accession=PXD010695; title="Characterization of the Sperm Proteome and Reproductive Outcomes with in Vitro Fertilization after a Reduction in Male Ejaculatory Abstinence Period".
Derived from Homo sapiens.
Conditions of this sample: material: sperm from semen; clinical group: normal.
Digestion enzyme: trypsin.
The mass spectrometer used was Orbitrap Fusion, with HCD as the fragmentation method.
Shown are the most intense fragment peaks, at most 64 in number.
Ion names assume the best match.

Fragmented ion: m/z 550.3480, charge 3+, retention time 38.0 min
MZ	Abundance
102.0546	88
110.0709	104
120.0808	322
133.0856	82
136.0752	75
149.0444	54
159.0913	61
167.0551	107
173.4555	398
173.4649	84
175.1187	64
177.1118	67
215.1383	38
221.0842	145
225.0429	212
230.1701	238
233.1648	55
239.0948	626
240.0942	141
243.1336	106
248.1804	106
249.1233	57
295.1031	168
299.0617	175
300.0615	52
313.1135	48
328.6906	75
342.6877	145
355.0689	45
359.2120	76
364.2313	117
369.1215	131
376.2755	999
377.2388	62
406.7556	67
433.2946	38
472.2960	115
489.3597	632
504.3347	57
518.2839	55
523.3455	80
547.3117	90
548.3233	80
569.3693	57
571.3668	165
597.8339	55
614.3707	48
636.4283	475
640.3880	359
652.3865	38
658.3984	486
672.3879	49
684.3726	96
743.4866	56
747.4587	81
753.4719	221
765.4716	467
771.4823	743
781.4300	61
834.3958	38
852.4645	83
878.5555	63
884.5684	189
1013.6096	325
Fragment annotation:
ion	m/z
y1 +K(+229.16)	376.2755
y2 +L	489.3597
y3 +F	636.4283
y4 +E	765.4716
y5 +I	878.5555
b1 +(+229.16)-E	359.2120
b2 +L	472.2960
b3 +V	571.3668
b4 +S	658.3984
b5 +L	771.4823
b6 +I	884.5684
b7 +E	1013.6096
y4-H2O	747.4587
b4-H2O	640.3880
b5-H2O	753.4719
a5	743.4866
internal IE-CO	215.1383
internal IE	243.1336
immonium E	102.0546
immonium F	120.0808
cleaved tag	230.1701
Ranking:
1. (+229.16)-ELVSLIEFLK(+229.16) 99%
Modified residues: a TMT 6/10/11-plex tag on the N-terminus and a TMT 6/10/11-plex tag on K10; Elemental formula: C73[13C]8H135N13[15N]2O20; Precursor error: +0.3 ppm; Matched intensity: 58%; From protein: Dynein axonemal heavy chain 3 (DNAH3, Q8TD57); Taxon: Homo sapiens; Neutral mass: 1648.022 Da; Order taken from the database: none